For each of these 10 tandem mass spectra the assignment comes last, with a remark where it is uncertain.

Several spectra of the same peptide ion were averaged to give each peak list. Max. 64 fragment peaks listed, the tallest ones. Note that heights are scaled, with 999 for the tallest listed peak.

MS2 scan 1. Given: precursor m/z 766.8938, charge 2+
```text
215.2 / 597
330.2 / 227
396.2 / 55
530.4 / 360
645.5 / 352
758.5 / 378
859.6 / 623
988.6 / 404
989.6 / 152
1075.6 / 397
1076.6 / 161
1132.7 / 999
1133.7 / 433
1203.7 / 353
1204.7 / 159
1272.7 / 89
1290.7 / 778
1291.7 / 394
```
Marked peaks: 530.4 y4, 645.5 y5 +D, 758.5 y6 +L, 859.6 y7 +T, 988.6 y8 +E, 1075.6 y9 +S, 1132.7 y10 +G, 1203.7 y11 +A, 1290.7 y12 +S, 330.2 b3 +LES, 1272.7 y12-H2O, 215.2 a2, 989.6 y8 isotope, 1076.6 y9 isotope, 1133.7 y10 isotope, 1204.7 y11 isotope, 1291.7 y12 isotope
Candidate peptides: {"LESAGSETLDELLR": "99%"}

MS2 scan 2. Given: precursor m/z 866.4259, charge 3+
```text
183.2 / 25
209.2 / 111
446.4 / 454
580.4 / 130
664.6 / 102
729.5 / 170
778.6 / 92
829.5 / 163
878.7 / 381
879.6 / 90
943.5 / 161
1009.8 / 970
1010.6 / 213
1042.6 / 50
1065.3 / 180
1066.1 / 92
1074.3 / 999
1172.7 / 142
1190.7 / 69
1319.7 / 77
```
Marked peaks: 446.4 y4, 729.5 y7 +APD, 943.5 y9 +DV, 1042.6 y10 +V, 664.6 y12(2+) +RE, 878.7 y15(2+) +EWI, 1009.8 y17(2+) +FD, 1074.3 y18(2+) +E, 580.4 b5, 778.6 b12(2+), 1065.3 y18-H2O(2+)
Candidate peptides: {"LEAHEFDEWIREVDVAPDGTIR": "90%"}

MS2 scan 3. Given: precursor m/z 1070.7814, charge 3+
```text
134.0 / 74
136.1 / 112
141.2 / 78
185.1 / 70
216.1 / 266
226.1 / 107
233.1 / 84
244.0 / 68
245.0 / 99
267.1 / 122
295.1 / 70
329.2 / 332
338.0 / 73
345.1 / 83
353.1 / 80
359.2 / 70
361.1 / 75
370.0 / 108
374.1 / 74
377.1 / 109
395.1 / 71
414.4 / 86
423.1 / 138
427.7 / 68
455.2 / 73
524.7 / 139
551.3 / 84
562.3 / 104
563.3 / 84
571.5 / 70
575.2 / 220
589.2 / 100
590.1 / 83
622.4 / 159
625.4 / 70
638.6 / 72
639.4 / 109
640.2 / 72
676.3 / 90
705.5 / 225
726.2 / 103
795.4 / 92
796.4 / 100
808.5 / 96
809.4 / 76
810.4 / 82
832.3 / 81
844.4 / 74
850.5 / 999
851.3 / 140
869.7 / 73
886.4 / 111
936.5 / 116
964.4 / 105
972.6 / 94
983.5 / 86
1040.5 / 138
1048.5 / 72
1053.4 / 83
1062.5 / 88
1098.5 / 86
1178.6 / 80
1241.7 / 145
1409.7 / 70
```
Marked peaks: 134.0 y1 +D, 233.1 y2 +V, 886.4 y8, 983.5 y9 +P, 1040.5 y10 +G, 1241.7 y13 +GSG, 1409.7 y15 +PA, 705.5 y15(2+), 295.1 b2 +MY, 423.1 b3 +Q, 551.3 b5 +GA, 808.5 b17(2+), 964.4 b10-H2O, 1048.5 b23-H2O(2+), 267.1 a2, 395.1 a3, 1098.5 a12, 136.1 Imm-Y
Candidate peptides: {"MYQGAGADMGGSGGMDEDAPAGSGGPGPKIEEVD": "90%"}

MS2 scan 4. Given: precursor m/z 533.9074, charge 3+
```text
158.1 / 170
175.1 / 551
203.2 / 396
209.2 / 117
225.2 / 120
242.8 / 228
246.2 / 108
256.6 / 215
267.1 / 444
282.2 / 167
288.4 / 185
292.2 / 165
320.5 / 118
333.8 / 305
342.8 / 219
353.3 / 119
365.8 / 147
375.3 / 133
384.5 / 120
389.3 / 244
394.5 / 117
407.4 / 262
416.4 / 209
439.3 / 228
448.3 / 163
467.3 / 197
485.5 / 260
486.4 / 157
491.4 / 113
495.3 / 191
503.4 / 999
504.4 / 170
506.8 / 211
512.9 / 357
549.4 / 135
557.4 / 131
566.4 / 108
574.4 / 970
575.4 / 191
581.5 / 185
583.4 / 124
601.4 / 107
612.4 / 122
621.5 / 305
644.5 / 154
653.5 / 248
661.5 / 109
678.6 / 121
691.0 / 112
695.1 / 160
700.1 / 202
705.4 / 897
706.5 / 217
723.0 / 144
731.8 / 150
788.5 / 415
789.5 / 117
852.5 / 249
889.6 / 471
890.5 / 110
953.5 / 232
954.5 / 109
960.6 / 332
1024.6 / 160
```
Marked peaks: 175.1 y1 +R, 389.3 y3 +TL, 503.4 y4 +N, 574.4 y5 +A, 705.4 y6 +M, 353.3 y6(2+), 852.5 y7 +M[Oxidation], 953.5 y8 +T, 1024.6 y9 +A, 512.9 y9(2+), 581.5 y10(2+) +H, 653.5 y12(2+) +GS, 448.3 b8(2+), 549.4 b10(2+) +MA, 557.4 y5-NH3, 365.8 b7-H2O(2+), 267.1 a2, 439.3 b4 or b8-H2O(2+), 504.4 y4 isotope, 575.4 y5 isotope, 706.5 y6 isotope, 954.5 y8 isotope
Candidate peptides: {"M[Oxidation]FGSHATM[Oxidation]MANTLR": "99%"}

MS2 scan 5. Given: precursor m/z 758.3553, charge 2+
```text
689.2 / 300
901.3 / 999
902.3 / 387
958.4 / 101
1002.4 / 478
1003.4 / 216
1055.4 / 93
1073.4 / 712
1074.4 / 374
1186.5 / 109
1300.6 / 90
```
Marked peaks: 689.2 y6, 901.3 y8 +PD, 1002.4 y9 +T, 1073.4 y10 +A, 1186.5 y11 +I, 1300.6 y12 +N, 1055.4 y10-H2O, 902.3 y8 isotope, 1003.4 y9 isotope, 1074.4 y10 isotope
Candidate peptides: {"QSNIATPDNAAEER": "90%"}

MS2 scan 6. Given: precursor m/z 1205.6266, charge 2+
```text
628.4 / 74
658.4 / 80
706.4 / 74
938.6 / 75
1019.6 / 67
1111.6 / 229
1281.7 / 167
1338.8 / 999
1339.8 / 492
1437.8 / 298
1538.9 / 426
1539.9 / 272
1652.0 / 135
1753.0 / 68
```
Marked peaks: 1111.6 y10, 1281.7 y12 +GL, 1338.8 y13 +G, 1437.8 y14 +V, 1538.9 y15 +T, 1652.0 y16 +L, 1753.0 y17 +T, 658.4 b6, 1339.8 y13 isotope, 1539.9 y15 isotope
Candidate peptides: {"LSTNQNTLTVGGLYTVDSQTAVK": "90%"}

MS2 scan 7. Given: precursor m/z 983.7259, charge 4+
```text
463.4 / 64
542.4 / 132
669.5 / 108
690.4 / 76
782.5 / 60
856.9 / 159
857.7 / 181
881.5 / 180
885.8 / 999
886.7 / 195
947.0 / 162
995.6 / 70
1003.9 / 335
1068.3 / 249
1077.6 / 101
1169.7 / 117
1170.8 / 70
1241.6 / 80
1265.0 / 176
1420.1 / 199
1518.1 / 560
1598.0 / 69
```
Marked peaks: 1169.7 y10, 1598.0 y14, 856.9 y15(2+) +D, 885.8 y16(2+) +G, 1003.9 y18(2+) +VH, 669.5 y18(3+), 1068.3 y19(2+) +E, 1265.0 y22(2+) +ETY, 1420.1 y24(2+) +YF, 947.0 y24(3+), 1518.1 y26(2+) +PV, 690.4 b6, 995.6 b9 +HAP, 542.4 b5-NH3, 881.5 b8-NH3, 1077.6 b10-NH3, 1170.8 y10 isotope
Candidate peptides: {"QVMEAMHAPVYFETYEVHGDMPTVPAEVIESIRR": "90%"}

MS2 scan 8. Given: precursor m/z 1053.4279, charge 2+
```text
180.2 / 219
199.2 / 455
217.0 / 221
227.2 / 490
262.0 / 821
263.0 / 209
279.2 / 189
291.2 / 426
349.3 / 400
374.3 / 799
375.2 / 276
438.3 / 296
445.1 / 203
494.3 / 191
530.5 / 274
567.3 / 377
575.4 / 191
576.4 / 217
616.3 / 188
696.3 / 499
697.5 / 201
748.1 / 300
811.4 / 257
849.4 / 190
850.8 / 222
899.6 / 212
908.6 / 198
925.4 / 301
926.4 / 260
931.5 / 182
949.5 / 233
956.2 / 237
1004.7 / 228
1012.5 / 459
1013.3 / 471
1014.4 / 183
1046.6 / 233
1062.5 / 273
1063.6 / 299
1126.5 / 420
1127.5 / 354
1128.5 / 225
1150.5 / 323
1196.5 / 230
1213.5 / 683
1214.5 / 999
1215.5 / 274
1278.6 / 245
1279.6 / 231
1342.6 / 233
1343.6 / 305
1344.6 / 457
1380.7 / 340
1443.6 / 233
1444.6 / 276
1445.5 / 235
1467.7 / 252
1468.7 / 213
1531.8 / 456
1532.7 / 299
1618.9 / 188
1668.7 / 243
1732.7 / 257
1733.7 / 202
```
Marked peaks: 291.2 y3 +GSK, 438.3 y4 +M[Oxidation], 567.3 y5 +E, 696.3 y6 +E, 811.4 y7 +D, 925.4 y8 +N, 1012.5 y9 +S, 1214.5 y11 +SN[Deamidated], 1343.6 y12 +E, 1444.6 y13 +T, 1531.8 y14 +S, 1732.7 y16 +NS, 227.2 b2 +LL, 374.3 b3 +M[Oxidation], 575.4 b5 +NS, 1668.7 b15, 1196.5 y11-H2O, 931.5 y17-H2O(2+), 1278.6 b12-NH3, 199.2 a2, 375.2 b3 isotope, 697.5 y6 isotope, 1215.5 y11 isotope, 1279.6 b12-NH3 isotope, 1445.5 y13 isotope, 1532.7 y14 isotope, 1733.7 y16 isotope
Candidate peptides: {"LLM[Oxidation]NSSTESN[Deamidated]SNDEEM[Oxidation]GSK": "50%", "LLM[Oxidation]NSSTESNSN[Deamidated]DEEM[Oxidation]GSK": "30%", "LLM[Oxidation]N[Deamidated]SSTESNSNDEEM[Oxidation]GSK": "20%"}
The site of the modification is ambiguous.

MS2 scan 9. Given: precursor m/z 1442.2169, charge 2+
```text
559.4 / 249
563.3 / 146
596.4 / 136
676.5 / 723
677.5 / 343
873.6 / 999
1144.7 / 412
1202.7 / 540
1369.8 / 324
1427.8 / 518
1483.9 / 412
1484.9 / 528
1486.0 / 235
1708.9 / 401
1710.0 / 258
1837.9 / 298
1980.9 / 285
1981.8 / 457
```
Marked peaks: 676.5 y6, 1144.7 y12, 1369.8 y15 +PAG, 1483.9 y17 +GG, 1708.9 y20 +GPA, 1980.9 y24, 559.4 b5-H2O, 677.5 y6 isotope, 1710.0 y20 isotope
Candidate peptides: {"M[Oxidation]TVTQLAAAGSAGGPAGGPAGSGGAPVSDVSLR": "60%", "none of these": "40%"}

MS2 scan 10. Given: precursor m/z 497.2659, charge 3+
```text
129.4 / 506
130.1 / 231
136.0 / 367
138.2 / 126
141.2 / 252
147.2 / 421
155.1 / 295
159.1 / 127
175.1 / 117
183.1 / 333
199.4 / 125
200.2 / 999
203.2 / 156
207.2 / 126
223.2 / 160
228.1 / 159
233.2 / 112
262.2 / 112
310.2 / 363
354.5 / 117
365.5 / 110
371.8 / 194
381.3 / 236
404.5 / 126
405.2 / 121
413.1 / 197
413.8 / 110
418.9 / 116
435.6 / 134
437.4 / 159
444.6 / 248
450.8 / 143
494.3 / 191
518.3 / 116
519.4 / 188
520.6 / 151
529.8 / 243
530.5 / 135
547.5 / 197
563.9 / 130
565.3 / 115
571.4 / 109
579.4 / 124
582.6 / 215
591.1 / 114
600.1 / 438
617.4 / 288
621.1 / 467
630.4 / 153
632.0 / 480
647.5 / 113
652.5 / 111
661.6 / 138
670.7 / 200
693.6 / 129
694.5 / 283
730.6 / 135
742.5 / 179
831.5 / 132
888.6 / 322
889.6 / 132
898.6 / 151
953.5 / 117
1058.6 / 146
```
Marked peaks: 147.2 y1 +K, 310.2 y2 +Y, 381.3 y3 +A, 494.3 y4 +L, 694.5 y6 +SL, 831.5 y7 +H, 888.6 y8 +G, 1058.6 y10 +GL, 529.8 y10(2+), 632.0 y12(2+) +GM[Oxidation], 228.1 b2 +NL, 591.1 b12(2+), 200.2 a2, 136.0 Imm-Y, 889.6 y8 isotope
Candidate peptides: {"NLGM[Oxidation]GLGHSLLAYK": "99%"}

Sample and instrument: The sample comes from Zea mays. Tandem mass spectra were obtained by HCD. Fragments were measured at unit resolution, so match them within 0.5 m/z.